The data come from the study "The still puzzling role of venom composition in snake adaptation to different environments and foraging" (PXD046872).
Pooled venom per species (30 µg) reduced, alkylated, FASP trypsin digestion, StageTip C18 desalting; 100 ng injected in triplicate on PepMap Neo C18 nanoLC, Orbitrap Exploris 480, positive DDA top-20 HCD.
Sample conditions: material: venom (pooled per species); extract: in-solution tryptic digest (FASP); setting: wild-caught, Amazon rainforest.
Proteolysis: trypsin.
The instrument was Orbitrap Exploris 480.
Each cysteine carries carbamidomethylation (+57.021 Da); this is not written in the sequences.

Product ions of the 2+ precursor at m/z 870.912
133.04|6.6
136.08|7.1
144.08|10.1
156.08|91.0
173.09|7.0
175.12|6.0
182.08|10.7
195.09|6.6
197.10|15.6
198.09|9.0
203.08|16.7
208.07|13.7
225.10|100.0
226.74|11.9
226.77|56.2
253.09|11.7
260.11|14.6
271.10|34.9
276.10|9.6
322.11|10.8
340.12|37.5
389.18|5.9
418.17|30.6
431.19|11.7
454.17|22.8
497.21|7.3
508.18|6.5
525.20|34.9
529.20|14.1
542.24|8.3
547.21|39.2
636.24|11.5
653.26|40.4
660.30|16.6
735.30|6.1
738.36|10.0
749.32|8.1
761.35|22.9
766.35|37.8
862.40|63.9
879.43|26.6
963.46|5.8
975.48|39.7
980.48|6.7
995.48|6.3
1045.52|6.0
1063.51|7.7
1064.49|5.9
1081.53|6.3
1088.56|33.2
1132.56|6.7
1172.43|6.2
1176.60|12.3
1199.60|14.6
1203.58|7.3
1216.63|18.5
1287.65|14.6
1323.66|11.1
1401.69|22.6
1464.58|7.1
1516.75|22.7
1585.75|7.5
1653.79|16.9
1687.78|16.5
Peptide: SHDNAQLLTTIEFDH, probability 99%
PTMs: none
Intensity explained: 77%
Cleavages seen: 14 of 14
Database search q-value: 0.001
Specificity: one end was not made by the enzyme
Order not shown by the fragments: none
Labelled peaks: 225.10 (b2), 156.08 (y1), 862.40 (y7), 653.26 (b6), 975.48 (y8), 547.21 (y4), 766.35 (b7), 340.12 (b3), 525.20 (b5), 271.10 (y2), 1088.56 (y9), 418.17 (y3), 879.43 (b8), 761.35 (y6), 454.17 (b4), 1516.75 (y13), 1401.69 (y12), 1216.63 (y10), 1653.79 (y14), 660.30 (y5), 197.10 (a2), 1199.60 (y10-NH3), 1287.65 (y11), 529.20 (y4-H2O), 1176.60 (b11-H2O), 253.09 (y2-H2O), 636.24 (b6-NH3), 1323.66 (b12), 322.11 (b3-H2O), 749.32 (b7-NH3), 1063.51 (b10-H2O), 1585.75 (b14), 497.21 (a5), 980.48 (b9), 508.18 (b5-NH3), 1081.53 (b10), 1064.49 (b10-NH3), 963.46 (b9-NH3)